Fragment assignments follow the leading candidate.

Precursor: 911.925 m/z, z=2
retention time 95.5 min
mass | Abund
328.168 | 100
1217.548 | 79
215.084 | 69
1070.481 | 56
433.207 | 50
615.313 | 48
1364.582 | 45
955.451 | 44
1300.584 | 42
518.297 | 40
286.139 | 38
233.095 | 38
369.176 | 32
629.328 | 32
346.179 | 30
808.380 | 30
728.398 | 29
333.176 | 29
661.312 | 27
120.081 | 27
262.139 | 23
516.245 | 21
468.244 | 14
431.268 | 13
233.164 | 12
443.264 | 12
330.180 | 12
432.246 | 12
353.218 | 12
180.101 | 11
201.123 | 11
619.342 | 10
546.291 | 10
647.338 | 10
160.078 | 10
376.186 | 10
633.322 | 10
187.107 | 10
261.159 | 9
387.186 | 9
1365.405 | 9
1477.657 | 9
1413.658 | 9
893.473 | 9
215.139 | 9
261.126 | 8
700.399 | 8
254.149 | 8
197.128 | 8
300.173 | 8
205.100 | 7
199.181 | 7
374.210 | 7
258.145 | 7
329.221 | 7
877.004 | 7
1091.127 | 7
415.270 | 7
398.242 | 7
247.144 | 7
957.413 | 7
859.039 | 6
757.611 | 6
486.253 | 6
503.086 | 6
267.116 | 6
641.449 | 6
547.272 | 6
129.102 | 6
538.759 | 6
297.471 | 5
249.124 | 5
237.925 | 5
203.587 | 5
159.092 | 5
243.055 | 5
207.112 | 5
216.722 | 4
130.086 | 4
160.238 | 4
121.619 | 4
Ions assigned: 328.17 (b3-H2O) | 1217.55 (y10) | 215.08 (b2-H2O) | 1070.48 (y9) | 1364.58 (y11) | 955.45 (y8) | 1300.58 (y11-CH4SO) | 286.14 (internal DVA) | 233.10 (b2) | 346.18 (b3) | 808.38 (y7) | 333.18 (y3) | 661.31 (y6) | 120.08 (imm(F)) | 262.14 (y2) | 432.25 (y4) | 1477.66 (y12) | 1413.66 (y12-CH4SO) | 215.14 (internal TL) | 261.13 (internal LM(+15.99)) | 197.13 (internal TL-H2O) | 205.10 (a2) | 374.21 (internal LLM(+15.99)) | 547.27 (y5) | 129.10 (y1-H2O) | 130.09 (y1-NH3)
Proposed sequence: MTLLM(+15.99)FDFFNDVADK
Est. probability: 99%
Modified residues: oxidation on M5; Formula: C83H123N17O25S2; Theoretical neutral mass: 1821.8317 Da; Intensity explained: 55%; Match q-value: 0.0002; Protein: Aconitate hydratase B (THSYN_10410, A0A2K8U8E1); Protein positions: 121-135

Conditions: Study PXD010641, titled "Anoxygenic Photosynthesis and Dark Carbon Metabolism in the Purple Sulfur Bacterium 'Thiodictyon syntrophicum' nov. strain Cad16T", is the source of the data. Origin (species): Candidatus Thiodictyon syntrophicum str. Cad16. The sample: strain: Cad16T; genome: GCA_002813775.1; material: cells from in situ dialysis bag culture; medium: autotrophic Pfennig's medium II; setting: Lake Cadagno chemocline, in situ. The proteins were cleaved with trypsin. Fragmentation by HCD; spectra measured on Q Exactive.